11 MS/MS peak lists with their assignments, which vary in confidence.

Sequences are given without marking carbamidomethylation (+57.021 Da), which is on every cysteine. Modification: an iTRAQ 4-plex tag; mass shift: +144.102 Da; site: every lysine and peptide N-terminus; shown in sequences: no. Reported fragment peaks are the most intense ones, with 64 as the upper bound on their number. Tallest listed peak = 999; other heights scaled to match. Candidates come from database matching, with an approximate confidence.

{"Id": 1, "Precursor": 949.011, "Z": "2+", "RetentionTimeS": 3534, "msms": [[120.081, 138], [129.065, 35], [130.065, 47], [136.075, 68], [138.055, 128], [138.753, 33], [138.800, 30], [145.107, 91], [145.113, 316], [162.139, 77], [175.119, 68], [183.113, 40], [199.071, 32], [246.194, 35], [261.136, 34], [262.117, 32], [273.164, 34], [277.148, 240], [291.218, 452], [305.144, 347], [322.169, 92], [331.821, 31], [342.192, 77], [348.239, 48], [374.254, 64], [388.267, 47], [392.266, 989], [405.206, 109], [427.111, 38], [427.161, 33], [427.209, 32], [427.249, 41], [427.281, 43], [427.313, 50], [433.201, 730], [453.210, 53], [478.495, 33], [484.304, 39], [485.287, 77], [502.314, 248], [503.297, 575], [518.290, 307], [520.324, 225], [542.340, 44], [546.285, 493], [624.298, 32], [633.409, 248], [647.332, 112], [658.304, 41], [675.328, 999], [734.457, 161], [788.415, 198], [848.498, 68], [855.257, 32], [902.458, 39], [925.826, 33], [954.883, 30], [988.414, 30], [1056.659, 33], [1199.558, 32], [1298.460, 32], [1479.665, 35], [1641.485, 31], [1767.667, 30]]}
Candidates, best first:
1) CQLEINFNTLQTK | high
Formula: C77[13C]6H137N21[15N]2O25S | Share of listed intensity explained: 75% | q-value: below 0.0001
Marked peaks:
- F immonium, 120.081
- a1, 277.148
- y1, 291.218
- b1, 305.144
- y2-H2O, 374.254
- y2, 392.266
- a2, 405.206
- b2, 433.201
- y3-H2O, 502.314
- y3-NH3, 503.297
- a3, 518.290
- y3, 520.324
- b3, 546.285
- y4, 633.409
- a4, 647.332
- b4-NH3, 658.304
- b4, 675.328
- y5, 734.457
- b5, 788.415
- y6, 848.498
- b6, 902.458

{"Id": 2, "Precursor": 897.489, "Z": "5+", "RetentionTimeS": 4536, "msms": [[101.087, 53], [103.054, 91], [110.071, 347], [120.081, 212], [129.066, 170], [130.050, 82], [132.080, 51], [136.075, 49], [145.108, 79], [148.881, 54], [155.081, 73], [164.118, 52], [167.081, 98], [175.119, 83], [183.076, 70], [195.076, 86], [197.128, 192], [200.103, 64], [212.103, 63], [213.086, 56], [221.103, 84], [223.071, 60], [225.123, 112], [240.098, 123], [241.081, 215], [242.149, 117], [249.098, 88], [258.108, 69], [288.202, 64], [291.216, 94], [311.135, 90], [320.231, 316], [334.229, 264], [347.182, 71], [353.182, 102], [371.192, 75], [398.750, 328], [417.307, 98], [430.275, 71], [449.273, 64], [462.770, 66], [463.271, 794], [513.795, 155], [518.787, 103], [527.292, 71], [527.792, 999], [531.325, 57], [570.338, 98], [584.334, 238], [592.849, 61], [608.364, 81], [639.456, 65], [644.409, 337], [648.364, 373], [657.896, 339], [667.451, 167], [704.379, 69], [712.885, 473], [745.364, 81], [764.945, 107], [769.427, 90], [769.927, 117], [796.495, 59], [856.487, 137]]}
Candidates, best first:
1) KLHEEEIQELQAQIQEQHVQIDVDVSKPDLTAALR | high
Formula: C187[13C]9H324N53[15N]3O63 | Share of listed intensity explained: 67% | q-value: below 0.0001
Marked peaks:
- H immonium, 110.071
- intact tag, 145.108
- y1, 175.119
- int(QA), 200.103
- int(PD), 213.086
- int(QE-H2O), 240.098
- int(IQ), 242.149
- int(QE), 258.108
- y2, 288.202
- b3^2, 334.229
- int(EIQ-H2O), 353.182
- int(EIQ), 371.192
- b4^2, 398.750
- b1, 417.307
- y4, 430.275
- b5^2, 463.271
- b6-H2O^2, 518.787
- b6^2, 527.792
- y5, 531.325
- b7^2, 584.334
- y10^2, 608.364
- a3, 639.456
- y6, 644.409
- b8^2, 648.364
- y11^2, 657.896
- b3, 667.451
- b9^2, 712.885
- y13^2, 764.945
- b10^2, 769.427
- b10^2 M+1, 769.927
- b4, 796.495
- y8, 856.487

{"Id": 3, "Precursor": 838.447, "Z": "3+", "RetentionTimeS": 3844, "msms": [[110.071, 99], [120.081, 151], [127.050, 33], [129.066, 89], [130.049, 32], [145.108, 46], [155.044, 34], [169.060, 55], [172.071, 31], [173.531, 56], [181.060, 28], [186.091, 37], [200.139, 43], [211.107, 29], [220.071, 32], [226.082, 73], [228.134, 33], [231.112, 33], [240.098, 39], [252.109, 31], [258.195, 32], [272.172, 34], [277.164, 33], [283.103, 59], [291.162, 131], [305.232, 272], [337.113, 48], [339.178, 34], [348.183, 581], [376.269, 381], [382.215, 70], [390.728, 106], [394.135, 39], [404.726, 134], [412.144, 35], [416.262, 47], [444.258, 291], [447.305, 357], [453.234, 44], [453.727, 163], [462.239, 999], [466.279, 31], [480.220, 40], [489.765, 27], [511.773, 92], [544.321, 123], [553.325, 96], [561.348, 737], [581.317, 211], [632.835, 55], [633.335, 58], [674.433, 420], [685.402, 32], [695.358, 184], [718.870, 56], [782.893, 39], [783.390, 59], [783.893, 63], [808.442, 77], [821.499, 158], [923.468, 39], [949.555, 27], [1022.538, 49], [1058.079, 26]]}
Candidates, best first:
1) LGEHNIEVLEGNEQFINAAK | fairly high
Formula: C105[13C]6H177N29[15N]2O35 | Share of listed intensity explained: 28% | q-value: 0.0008
Marked peaks:
- H immonium, 110.071
- F immonium, 120.081
- intact tag, 145.108
- b1, 258.195
- b4^2, 291.162
- b5-H2O^2, 339.178
- b5^2, 348.183
- b6^2, 404.726
- a3, 416.262
- b3, 444.258
- a4, 553.325
- b4, 581.317
- b5, 695.358
- b6, 808.442

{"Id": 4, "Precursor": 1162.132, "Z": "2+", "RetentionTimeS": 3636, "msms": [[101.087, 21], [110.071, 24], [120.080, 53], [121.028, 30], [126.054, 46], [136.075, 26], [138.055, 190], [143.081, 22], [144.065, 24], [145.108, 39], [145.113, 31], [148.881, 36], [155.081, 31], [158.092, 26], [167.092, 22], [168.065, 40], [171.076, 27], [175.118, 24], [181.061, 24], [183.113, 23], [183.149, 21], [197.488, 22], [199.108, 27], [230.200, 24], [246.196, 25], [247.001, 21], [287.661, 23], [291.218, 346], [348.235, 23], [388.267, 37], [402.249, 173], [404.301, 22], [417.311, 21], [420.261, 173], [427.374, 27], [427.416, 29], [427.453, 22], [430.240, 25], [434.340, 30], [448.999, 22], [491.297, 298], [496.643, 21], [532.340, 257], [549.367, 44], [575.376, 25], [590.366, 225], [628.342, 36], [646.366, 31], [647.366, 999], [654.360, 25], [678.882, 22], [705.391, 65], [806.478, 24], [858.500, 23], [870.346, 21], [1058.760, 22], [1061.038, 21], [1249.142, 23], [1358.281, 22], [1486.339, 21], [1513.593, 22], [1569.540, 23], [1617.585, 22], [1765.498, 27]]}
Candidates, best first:
1) KDDPLTNLNTAFDVAEK | high
Formula: C94[13C]9H167N24[15N]3O33 | Share of listed intensity explained: 62% | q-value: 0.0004
Marked peaks:
- F immonium, 120.080
- y1, 291.218
- y2-H2O, 402.249
- b1, 417.311
- y2, 420.261
- y3, 491.297
- b2, 532.340
- y4, 590.366
- b3, 647.366
- y5, 705.391

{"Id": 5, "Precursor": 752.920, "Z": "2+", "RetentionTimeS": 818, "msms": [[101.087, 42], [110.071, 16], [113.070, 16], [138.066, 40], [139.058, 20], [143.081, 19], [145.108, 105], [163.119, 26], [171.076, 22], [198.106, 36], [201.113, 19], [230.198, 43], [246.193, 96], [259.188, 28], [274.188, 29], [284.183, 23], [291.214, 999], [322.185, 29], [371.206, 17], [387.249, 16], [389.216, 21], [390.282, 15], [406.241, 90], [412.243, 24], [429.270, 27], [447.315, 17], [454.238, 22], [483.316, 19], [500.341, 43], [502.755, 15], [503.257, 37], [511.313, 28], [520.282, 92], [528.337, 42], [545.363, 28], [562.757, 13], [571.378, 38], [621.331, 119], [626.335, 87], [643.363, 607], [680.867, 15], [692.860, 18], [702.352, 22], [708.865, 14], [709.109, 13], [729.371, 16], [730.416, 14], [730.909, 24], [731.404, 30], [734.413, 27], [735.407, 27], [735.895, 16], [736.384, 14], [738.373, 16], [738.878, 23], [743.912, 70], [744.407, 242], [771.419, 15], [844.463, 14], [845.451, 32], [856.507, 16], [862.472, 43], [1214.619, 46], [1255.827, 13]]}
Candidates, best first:
1) RQVDQLTNDK | high
Formula: C57[13C]6H109N19[15N]2O21 | Share of listed intensity explained: 75% | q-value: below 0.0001
Marked peaks:
- intact tag, 145.108
- y1-NH3, 274.188
- y1, 291.214
- y2-NH3, 389.216
- y2, 406.241
- b2-NH3, 412.243
- b2, 429.270
- a3, 500.341
- y3-NH3, 503.257
- b3-NH3, 511.313
- y3, 520.282
- b3, 528.337
- y4, 621.331
- b4-NH3, 626.335
- b4, 643.363
- y5, 734.413
- prec-H2O^2, 743.912
- prec-NH3^2, 744.407
- b5, 771.419
- y6-H2O, 844.463
- y6-NH3, 845.451
- y6, 862.472
- b9, 1214.619

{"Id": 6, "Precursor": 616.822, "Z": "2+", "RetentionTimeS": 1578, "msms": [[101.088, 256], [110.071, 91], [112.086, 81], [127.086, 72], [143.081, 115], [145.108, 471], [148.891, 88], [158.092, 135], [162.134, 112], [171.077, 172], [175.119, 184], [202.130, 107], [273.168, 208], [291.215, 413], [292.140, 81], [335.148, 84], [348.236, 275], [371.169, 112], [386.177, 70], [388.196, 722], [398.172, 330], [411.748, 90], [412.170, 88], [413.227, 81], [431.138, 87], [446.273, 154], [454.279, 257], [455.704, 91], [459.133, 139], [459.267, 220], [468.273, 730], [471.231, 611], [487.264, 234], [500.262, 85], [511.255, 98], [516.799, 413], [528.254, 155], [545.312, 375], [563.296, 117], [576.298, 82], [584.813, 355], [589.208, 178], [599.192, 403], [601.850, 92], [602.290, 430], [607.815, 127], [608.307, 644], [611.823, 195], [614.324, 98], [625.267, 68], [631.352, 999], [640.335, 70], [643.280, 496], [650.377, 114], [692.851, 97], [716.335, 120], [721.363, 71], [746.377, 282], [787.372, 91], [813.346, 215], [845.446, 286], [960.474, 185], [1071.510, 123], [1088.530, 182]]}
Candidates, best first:
1) QDVDNASLAR | high
Formula: C47[13C]3H85N16[15N]O19 | Share of listed intensity explained: 41% | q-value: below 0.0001
Marked peaks:
- R-NH3 immonium, 112.086
- intact tag, 145.108
- y1-NH3, 158.092
- y1, 175.119
- b1, 273.168
- b2-NH3, 371.169
- b2, 388.196
- y4, 446.273
- a3, 459.267
- b3, 487.264
- b4, 602.290
- prec-H2O^2, 607.815
- prec-NH3^2, 608.307
- y6-NH3, 614.324
- y6, 631.352
- b5, 716.335
- y7, 746.377
- b6, 787.372
- y8, 845.446
- y9, 960.474

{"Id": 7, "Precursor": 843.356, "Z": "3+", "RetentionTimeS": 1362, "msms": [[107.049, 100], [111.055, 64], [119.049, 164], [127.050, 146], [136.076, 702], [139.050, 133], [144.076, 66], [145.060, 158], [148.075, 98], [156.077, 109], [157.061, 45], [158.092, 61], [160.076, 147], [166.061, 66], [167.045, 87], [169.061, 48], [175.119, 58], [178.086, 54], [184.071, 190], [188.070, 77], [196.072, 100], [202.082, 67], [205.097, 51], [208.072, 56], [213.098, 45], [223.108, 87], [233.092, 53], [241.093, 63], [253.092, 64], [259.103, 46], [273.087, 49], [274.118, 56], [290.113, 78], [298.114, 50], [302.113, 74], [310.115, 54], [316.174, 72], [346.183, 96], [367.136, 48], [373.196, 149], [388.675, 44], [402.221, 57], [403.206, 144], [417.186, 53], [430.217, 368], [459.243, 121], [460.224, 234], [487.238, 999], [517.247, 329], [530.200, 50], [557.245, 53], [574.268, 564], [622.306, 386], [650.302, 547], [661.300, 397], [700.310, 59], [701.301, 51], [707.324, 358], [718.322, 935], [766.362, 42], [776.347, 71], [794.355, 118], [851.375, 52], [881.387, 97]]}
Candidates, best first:
1) GGGGGGYGSGGSSYGSGGGSYGSGGGGGGGR | high
Formula: C97[13C]3H146N35[15N]O42 | Share of listed intensity explained: 77% | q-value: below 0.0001
Marked peaks:
- int(GS-H2O), 127.050
- Y immonium, 136.076
- int(GS), 145.060
- y1-NH3, 158.092
- y1, 175.119
- int(GSG-H2O), 184.071
- int(GSG), 202.082
- int(GSGG), 259.103
- b3, 316.174
- y4, 346.183
- b4, 373.196
- a5, 402.221
- y5, 403.206
- b5, 430.217
- a6, 459.243
- y6, 460.224
- b6, 487.238
- y7, 517.247
- y8-NH3, 557.245
- y8, 574.268
- a7, 622.306
- b7, 650.302
- y9, 661.300
- y10-H2O, 700.310
- y10-NH3, 701.301
- b8, 707.324
- y10, 718.322
- a9, 766.362
- b9-H2O, 776.347
- b9, 794.355
- b10, 851.375
- y11, 881.387

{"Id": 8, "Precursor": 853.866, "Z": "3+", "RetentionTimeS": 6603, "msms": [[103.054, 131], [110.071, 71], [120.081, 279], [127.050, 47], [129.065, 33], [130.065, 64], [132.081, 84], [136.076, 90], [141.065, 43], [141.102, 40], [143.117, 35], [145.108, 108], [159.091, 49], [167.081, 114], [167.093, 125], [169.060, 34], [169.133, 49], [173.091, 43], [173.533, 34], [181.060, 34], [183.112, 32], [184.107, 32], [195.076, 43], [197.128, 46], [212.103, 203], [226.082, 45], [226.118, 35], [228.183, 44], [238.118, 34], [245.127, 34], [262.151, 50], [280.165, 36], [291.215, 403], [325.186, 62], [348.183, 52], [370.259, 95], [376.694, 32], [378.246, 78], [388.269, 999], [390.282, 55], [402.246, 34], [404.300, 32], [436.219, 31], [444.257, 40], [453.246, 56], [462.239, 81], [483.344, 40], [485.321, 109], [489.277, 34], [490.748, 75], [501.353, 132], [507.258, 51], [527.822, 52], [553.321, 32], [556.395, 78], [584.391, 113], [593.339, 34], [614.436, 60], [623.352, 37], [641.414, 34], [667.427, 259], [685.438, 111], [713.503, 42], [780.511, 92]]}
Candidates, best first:
1) LLGGVTIAQGGVLPNIQAVLLPK | fairly high
Formula: C113[13C]6H207N29[15N]2O30 | Share of listed intensity explained: 54% | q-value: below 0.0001
Marked peaks:
- intact tag, 145.108
- int(PN-CO), 184.107
- int(PN), 212.103
- y1, 291.215
- int(LPN), 325.186
- y2-H2O, 370.259
- y2, 388.269
- int(PNIQ), 453.246
- y3-H2O, 483.344
- b4, 485.321
- y3, 501.353
- a5, 556.395
- b5, 584.391
- y4, 614.436
- int(PNIQAV), 623.352
- b6-H2O, 667.427
- b6, 685.438
- y5, 713.503
- b7-H2O, 780.511

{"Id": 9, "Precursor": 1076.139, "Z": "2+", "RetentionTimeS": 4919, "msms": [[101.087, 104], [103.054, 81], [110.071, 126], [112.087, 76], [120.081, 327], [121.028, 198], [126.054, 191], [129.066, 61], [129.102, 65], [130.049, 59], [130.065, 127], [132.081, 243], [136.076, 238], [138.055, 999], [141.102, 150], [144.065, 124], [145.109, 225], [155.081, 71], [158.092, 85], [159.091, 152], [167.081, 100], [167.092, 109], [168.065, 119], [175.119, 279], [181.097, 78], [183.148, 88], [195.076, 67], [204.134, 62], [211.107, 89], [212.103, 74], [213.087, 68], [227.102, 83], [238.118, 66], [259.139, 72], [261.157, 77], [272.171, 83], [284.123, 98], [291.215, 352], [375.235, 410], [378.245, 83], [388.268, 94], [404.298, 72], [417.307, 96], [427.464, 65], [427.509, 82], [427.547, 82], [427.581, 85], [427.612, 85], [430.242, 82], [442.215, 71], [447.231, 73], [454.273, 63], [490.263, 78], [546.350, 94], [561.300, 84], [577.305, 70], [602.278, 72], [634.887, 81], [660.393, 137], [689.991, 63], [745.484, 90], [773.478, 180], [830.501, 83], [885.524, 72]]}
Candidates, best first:
1) KEGGLGPLNIPLLADVTR | high
Formula: C91[13C]6H167N25[15N]2O27 | Share of listed intensity explained: 24% | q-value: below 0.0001
Marked peaks:
- R-NH3 immonium, 112.087
- intact tag, 145.109
- y1-NH3, 158.092
- y1, 175.119
- y2-NH3, 259.139
- y3, 375.235
- b1, 417.307
- y4, 490.263
- b2, 546.350
- y5, 561.300
- b4, 660.393
- a5, 745.484
- b5, 773.478
- b6, 830.501

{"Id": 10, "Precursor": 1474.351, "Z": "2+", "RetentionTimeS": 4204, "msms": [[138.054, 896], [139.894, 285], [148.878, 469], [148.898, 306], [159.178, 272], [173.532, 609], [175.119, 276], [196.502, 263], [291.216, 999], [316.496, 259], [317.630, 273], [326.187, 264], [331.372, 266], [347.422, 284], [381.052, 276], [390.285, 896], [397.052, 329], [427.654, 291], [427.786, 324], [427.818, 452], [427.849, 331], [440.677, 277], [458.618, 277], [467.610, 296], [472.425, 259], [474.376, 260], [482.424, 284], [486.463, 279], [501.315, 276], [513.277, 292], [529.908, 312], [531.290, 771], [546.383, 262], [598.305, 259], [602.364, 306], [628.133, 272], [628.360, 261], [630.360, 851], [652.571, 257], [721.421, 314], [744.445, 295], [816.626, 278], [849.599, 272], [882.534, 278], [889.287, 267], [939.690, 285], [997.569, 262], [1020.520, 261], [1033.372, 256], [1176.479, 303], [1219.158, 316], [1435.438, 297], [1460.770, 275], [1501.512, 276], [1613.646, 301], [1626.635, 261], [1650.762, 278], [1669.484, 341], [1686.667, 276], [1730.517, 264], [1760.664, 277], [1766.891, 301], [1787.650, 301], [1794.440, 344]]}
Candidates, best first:
1) VETGVLKPGMVVTFAPVNVTTEVK | low
Marked peaks:
- y1, 291.216
- y2, 390.285
- y3-H2O, 501.315
- b4-H2O, 513.277
- b4, 531.290
- y4-H2O, 602.364
- b5, 630.360
- y5, 721.421

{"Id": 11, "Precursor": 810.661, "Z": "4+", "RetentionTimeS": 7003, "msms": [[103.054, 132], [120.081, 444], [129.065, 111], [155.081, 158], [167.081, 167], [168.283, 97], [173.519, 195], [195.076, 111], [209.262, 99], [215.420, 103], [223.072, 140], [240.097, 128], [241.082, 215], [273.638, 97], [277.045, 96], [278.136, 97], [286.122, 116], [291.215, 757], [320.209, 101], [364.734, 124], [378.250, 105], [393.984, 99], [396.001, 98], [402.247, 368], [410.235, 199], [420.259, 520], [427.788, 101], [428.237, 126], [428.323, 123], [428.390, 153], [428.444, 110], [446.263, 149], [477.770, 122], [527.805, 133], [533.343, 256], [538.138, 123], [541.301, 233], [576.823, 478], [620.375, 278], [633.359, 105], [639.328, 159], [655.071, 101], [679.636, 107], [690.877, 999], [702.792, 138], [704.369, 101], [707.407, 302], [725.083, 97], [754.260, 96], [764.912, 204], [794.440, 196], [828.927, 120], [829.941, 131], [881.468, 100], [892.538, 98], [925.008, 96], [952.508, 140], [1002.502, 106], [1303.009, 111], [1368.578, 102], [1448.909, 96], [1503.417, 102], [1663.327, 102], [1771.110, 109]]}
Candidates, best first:
1) EKLCYVALDFEQEMATAASSSSLEK | high
Formula: C132[13C]9H227N32[15N]3O47S2 | Share of listed intensity explained: 49% | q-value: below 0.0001
Marked peaks:
- F immonium, 120.081
- y1, 291.215
- y2-H2O, 402.247
- b4^2, 410.235
- y2, 420.259
- y3, 533.343
- b6^2, 541.301
- b7^2, 576.823
- y4, 620.375
- b8^2, 633.359
- b9^2, 690.877
- y5, 707.407
- y6, 794.440
- b11^2, 828.927
- y7, 881.468
- y8, 952.508

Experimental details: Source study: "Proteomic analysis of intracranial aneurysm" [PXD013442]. Taxonomy: Homo sapiens. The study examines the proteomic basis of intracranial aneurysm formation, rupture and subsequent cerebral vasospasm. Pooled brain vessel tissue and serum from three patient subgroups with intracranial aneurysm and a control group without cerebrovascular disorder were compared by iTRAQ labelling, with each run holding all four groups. The sample: material: brain vessel tissue; groups in itraq mix: control and three intracranial aneurysm subgroups (pooled). Proteins were cut into peptides with trypsin. Fragmentation by HCD; spectra measured on LTQ Orbitrap.